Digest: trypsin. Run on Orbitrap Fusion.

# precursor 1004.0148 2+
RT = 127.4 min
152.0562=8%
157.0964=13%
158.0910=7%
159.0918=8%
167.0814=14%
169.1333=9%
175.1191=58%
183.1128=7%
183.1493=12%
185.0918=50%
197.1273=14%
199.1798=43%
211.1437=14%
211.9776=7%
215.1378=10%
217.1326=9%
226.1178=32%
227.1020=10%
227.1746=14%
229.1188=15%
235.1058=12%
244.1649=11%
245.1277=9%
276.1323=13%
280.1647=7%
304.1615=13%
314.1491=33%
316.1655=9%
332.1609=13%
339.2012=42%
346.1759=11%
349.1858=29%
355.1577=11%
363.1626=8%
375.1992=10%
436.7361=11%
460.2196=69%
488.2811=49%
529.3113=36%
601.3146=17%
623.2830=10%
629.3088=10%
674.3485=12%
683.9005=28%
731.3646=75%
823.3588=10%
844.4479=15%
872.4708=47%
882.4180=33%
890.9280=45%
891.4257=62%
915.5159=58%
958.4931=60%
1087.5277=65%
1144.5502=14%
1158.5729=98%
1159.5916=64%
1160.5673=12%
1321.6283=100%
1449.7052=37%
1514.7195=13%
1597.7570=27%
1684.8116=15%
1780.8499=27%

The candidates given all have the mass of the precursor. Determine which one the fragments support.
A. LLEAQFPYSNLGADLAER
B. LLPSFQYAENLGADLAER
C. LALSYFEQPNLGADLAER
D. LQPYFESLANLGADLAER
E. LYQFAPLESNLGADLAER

The answer is B.

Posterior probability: 99%
Peak identities: 175.12 -> y1+ | 304.16 -> y2+ | 375.20 -> y3+ | 488.28 -> y4+ | 674.35 -> y6+ | 731.36 -> y7+ | 844.45 -> y8+ | 958.49 -> y9+ | 1087.53 -> y10+ | 1158.57 -> y11+ | 1321.63 -> y12+ | 1449.71 -> y13+ | 1780.85 -> y16+ | 890.93 -> y16++ | 227.17 -> b2+ | 158.09 -> y1-NH3+ | 882.42 -> y16-NH3++ | 199.18 -> a2+ | 157.10 -> int(PS-CO) | 167.08 -> int(PS-H2O) | 183.15 -> int(LP-CO) | 185.09 -> int(PS) | 211.14 -> int(LP) | 229.12 -> int(DL) | 235.11 -> int(SF) | 276.13 -> int(FQ) | 314.15 -> int(PSF-H2O) | 332.16 -> int(PSF) | 363.16 -> int(SFQ) | 460.22 -> int(PSFQ) | 623.28 -> int(PSFQY) | 891.43 -> y16++ isotope